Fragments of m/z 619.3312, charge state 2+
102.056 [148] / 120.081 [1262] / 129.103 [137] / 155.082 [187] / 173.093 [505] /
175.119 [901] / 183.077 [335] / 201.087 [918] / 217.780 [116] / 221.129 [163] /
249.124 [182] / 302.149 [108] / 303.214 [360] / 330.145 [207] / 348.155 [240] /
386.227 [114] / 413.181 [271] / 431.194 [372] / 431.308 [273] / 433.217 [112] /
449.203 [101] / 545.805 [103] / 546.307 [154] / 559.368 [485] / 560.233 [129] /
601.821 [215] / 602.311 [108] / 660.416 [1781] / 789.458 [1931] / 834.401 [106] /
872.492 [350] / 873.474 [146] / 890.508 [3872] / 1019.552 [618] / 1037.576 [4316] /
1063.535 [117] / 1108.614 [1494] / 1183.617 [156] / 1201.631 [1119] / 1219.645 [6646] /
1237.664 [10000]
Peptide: EAFTETQKKR, almost certain
Mods: none
Formula: C53H88N16O18
Theoretical neutral mass: 1236.6463 Da
Precursor mass error: +1.3 ppm
Cleavages seen: 9 of 9
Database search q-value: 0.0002
Observed mass: 1236.648 Da
Order taken from the database: none
Explained peaks: 175.119 y1 | 303.214 y2 | 431.308 y3 | 559.368 y4 | 660.416 y5 | 789.458 y6 | 890.508 y7 | 1037.576 y8 | 1108.614 y9 | 201.087 b2 | 348.155 b3 | 449.203 b4 | 1063.535 b9 | 386.227 y6-H2O++ | 872.492 y7-H2O | 873.474 y7-NH3 | 545.805 y9-H2O++ | 183.077 b2-H2O | 330.145 b3-H2O | 431.194 b4-H2O | 560.233 b5-H2O | 102.056 a1 | 173.093 a2 | 1237.664 parent | 221.129 int. FT-CO | 249.124 int. FT | 120.081 immonium F

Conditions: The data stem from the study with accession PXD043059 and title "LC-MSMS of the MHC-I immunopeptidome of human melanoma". The origin of the sample is Homo sapiens. Experimental condition: extract: MHC class I immunoprecipitated peptides. Which protease was used? None; the peptides were measured undigested. MS/MS acquired on orbitrap.